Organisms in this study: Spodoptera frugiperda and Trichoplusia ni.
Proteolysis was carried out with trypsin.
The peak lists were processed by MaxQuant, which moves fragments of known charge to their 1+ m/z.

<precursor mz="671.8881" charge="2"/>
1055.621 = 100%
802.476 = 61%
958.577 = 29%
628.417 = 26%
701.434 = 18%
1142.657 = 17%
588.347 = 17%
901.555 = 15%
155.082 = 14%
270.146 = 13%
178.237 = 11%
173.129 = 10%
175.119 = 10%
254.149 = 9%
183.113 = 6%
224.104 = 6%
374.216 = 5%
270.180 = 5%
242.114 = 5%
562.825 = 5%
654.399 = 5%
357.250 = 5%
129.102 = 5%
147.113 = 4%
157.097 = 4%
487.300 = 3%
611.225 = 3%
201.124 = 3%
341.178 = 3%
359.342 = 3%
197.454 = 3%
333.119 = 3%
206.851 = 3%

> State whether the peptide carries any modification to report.
No, none.

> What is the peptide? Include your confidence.
VTSPGVTLTLAQR
Confidence: 99%
Other contenders: none in contention

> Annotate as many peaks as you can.
129.102: int. GV-CO; 155.082: int. PG; 157.097: int. GV; 173.129: a(2); 175.119: y(1); 183.113: b(2)-H2O; 201.124: b(2); 224.104: int. SPG-H2O; 242.114: int. SPG; 254.149: int. PGV; 270.146: b(3)-H2O; 374.216: y(3); 487.300: y(4); 562.825: y(11)-H2O^2; 588.347: y(5); 701.434: y(6); 802.476: y(7); 901.555: y(8); 958.577: y(9); 1055.621: y(10); 1142.657: y(11)